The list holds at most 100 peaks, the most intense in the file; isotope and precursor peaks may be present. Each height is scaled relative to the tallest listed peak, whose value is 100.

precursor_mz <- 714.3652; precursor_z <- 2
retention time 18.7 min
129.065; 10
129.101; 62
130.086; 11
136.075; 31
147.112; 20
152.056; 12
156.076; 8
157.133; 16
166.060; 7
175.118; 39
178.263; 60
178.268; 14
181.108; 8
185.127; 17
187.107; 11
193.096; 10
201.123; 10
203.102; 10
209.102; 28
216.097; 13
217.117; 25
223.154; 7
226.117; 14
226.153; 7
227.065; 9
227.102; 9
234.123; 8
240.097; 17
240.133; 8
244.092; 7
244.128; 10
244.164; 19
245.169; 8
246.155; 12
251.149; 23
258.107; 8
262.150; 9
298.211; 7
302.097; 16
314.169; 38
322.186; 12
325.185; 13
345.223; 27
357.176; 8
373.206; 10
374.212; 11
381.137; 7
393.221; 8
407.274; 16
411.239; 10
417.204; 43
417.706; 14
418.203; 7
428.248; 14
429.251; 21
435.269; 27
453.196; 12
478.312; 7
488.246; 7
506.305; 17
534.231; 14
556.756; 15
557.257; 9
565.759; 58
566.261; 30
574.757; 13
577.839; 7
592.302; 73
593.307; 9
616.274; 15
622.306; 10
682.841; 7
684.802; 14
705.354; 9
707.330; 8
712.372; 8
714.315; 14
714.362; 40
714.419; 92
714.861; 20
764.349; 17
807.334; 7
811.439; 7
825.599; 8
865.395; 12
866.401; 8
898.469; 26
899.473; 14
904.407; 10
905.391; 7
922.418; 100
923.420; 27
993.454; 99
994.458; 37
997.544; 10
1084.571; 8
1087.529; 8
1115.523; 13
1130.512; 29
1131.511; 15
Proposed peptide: AIIHAGTGN(deam)GSVSSR
P(correct): 0.99
PTMs: deamidation on N9
Elemental formula: C58H98N20O22
Monoisotopic mass: 1426.7165 Da
Explained intensity: 46%
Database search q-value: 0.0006
Order not shown by the fragments: A1-I2, G10-S13
Fragment assignments:
175.118,y1
262.150,y2
592.302,y6
707.330,y7
764.349,y8
865.395,y9
922.418,y10
993.454,y11
1130.512,y12
565.759,y12 2+
622.306,y13 2+
185.127,b2
298.211,b3
435.269,b4
506.305,b5
904.407,y10-H2O
905.391,y10-NH3
453.196,y10-NH3 2+
556.756,y12-H2O 2+
157.133,a2
407.274,a4
478.312,a5
705.354,parent-H2O 2+
714.362,parent 2+
216.097,internal GTG
226.117,internal GSV-H2O
244.128,internal GSV
322.186,internal IHA
557.257,y12-H2O 2+ iso1
566.261,y12 2+ iso1
593.307,y6 iso1
714.861,parent 2+ iso1
866.401,y9 iso1
923.420,y10 iso1
994.458,y11 iso1
1131.511,y12 iso1

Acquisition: Proteins were proteolysed with trypsin. The instrument in this experiment was Orbitrap Fusion Lumos; ions were fragmented by HCD.